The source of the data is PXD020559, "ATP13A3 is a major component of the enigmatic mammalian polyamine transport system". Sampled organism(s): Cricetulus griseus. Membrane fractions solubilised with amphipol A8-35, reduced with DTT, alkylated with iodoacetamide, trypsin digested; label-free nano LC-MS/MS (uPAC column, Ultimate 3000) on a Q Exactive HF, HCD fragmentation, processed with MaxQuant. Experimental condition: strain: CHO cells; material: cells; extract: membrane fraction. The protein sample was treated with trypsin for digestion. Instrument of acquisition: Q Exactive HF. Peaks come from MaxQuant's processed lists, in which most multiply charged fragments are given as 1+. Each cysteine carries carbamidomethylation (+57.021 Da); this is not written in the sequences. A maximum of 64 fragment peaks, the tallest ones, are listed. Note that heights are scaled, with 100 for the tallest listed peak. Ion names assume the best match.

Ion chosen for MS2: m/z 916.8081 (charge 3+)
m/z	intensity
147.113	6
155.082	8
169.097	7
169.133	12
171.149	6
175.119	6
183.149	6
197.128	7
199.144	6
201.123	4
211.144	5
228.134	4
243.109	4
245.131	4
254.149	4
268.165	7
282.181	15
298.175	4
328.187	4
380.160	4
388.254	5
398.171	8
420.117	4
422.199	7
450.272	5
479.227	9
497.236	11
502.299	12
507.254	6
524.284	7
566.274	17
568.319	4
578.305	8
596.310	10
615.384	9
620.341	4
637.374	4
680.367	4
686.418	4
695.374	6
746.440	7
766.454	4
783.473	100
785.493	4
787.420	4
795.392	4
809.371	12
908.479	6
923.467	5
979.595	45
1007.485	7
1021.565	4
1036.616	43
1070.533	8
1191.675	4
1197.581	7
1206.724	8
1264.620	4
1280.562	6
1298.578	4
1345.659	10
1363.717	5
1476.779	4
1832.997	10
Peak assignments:
- 147.113: y1+
- 155.082: GP internal
- 169.097: PA internal
- 169.133: PV-CO internal
- 171.149: a2+
- 197.128: PV internal
- 199.144: b2+
- 201.123: SI internal
- 228.134: IN internal
- 243.109: NGA internal
- 245.131: IM internal
- 254.149: GPV internal
- 268.165: b3-H2O+
- 282.181: PAI internal
- 298.175: PSI internal
- 380.160: SYF-H2O internal
- 388.254: y4+
- 398.171: SYF internal
- 420.117: SGCD internal
- 497.236: VSYF internal
- 502.299: y5+
- 524.284: PAINGA internal
- 578.305: b5-H2O+
- 596.310: b5+
- 615.384: y6+
- 686.418: y7+
- 695.374: b6+
- 766.454: y8-NH3+
- 783.473: y8+
- 979.595: y10+
- 1036.616: y11+
- 1206.724: y13+
- 1280.562: b12-H2O+
- 1298.578: b12+
What it could be:
1) VVSYFVSGCDPSIMGIGPVPAINGALK - 0.99
Molecular formula: C124H198N30O36S2 | Calculated mass: 2747.4026 Da | Precursor error: -0.1 ppm | Intensity explained: 68% | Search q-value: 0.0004 | Order not fixed by the main ion series: S3-F5, S7-S12, I13-M14, G15-I16, P18-V19, G24-L26